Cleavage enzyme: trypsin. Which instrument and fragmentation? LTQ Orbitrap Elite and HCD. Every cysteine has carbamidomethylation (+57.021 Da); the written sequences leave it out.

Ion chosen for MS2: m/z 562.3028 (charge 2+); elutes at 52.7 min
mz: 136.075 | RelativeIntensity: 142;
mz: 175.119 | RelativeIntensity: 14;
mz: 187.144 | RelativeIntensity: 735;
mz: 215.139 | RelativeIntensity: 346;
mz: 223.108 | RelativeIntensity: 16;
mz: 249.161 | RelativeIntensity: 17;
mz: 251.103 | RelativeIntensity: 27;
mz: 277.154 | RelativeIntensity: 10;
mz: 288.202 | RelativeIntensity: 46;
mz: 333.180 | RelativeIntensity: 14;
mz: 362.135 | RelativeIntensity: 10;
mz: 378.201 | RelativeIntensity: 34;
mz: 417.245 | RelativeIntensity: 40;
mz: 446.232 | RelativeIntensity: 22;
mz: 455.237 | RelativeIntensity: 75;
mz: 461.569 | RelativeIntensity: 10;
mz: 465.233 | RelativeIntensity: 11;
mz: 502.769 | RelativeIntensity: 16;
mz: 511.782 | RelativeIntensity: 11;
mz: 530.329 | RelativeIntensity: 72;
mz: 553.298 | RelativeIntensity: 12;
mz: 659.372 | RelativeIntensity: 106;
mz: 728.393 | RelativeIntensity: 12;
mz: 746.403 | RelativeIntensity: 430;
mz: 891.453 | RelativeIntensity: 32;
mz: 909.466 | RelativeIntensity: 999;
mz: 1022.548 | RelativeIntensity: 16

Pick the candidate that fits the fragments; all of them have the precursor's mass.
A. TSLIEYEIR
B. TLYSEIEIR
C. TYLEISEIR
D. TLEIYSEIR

TLYSEIEIR, option B. Matched fragment ions of the b and y series: 5 for A, 13 for B, 7 for C and 8 for D.

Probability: 0.99
Assignments:
ion	m/z
y7	909.466
a2	187.144
y6	746.403
b2	215.139
imm(Y)	136.075
y5	659.372
y7²⁺	455.237
y4	530.329
y2	288.202
y3	417.245
b3	378.201
y7-H2O	891.453
YS internal	251.103
y7-H2O²⁺	446.232
LY-CO internal	249.161
YS-CO internal	223.108
y8-H2O²⁺	502.769
y8	1022.548
y1	175.119
parent-H2O²⁺	553.298
y6-H2O	728.393
y8²⁺	511.782
b4	465.233
LY internal	277.154